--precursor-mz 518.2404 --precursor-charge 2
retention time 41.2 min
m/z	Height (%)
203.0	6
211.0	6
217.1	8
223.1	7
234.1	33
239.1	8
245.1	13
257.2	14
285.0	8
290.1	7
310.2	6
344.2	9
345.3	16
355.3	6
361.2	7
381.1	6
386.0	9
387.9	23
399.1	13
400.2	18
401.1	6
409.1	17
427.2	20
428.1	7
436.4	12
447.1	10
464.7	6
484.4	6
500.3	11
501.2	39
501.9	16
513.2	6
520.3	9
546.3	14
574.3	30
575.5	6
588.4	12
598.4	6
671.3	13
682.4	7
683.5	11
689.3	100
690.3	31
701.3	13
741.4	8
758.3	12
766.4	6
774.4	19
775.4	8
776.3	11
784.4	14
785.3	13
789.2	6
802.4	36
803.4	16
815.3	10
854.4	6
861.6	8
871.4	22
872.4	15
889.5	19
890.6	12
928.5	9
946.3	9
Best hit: TSTHFDLSGA
ID confidence: very strong, 99%
Mods: none | Chemical formula: C44H66N12O17 | Precursor error: -0.6 ppm | Explained intensity: 52% | Backbone bonds with an ion: 7 of 9 | Neutral mass: 1034.466 Da | Order taken from the database: T1-T3
Marked peaks: 234.1 y3, 290.1 b3, 427.2 b4, 574.3 b5, 689.3 b6, 345.3 b6 2+, 802.4 b7, 889.5 b8, 946.3 b9, 409.1 b4-H2O, 671.3 b6-H2O, 784.4 b7-H2O, 871.4 b8-H2O, 928.5 b9-H2O, 546.3 a5, 774.4 a7, 428.1 b4 13C, 690.3 b6 13C, 803.4 b7 13C, 872.4 b8-H2O 13C, 890.6 b8 13C

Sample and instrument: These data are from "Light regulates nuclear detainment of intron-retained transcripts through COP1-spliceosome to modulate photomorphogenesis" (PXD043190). The biological source of the sample is Arabidopsis thaliana. Conditions of this sample: genotype: DCS6 overexpression (YFP tag); treatment: immunoprecipitation bait DCS6 (YFP tag). Digestion was done with trypsin. Instrument: Orbitrap Fusion (fragmentation by HCD). The fragment scans are low resolution (about ±0.5 m/z).